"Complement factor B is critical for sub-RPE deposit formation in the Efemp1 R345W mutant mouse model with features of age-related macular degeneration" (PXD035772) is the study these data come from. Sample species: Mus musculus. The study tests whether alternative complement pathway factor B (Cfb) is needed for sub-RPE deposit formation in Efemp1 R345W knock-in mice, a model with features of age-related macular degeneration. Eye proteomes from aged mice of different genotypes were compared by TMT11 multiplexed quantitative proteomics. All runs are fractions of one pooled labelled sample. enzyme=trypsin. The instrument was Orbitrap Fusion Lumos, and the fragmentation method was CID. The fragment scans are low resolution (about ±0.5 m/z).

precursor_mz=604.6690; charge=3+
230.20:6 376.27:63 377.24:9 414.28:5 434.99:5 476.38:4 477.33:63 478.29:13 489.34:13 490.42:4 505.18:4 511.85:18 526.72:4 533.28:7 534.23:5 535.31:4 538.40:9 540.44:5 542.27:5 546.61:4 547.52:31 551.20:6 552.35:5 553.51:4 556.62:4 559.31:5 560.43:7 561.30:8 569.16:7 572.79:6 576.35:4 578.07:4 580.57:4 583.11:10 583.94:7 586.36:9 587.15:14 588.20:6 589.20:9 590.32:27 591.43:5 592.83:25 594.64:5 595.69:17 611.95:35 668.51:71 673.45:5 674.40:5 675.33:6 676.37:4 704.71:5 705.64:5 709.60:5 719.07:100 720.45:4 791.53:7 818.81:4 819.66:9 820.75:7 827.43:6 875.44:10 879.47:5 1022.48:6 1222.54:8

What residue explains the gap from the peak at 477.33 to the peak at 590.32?
The residue mass of leucine or isoleucine (L/I) is 113.08, which matches the gap of 112.99.

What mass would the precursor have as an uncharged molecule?
M = (m/z − 1.00728) × 3 = 1810.985 Da.

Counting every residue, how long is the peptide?
Peptide length = 12 residues.

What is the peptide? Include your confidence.
(tmt)-TFPNADFAEITK(tmt) (confidence 0.99)

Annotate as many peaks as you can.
{"376.27": "y1", "377.24": "y1+i", "477.33": "y2", "511.85": "b7²⁺", "526.72": "y7²⁺", "538.40": "b8-H2O²⁺", "547.52": "b8²⁺", "590.32": "y3", "591.43": "y3+i", "611.95": "b9²⁺", "668.51": "b10²⁺", "719.07": "b11²⁺", "875.44": "b6", "1022.48": "b7", "1222.54": "b9"}

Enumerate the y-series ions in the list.
y1, y2, y3 and y7.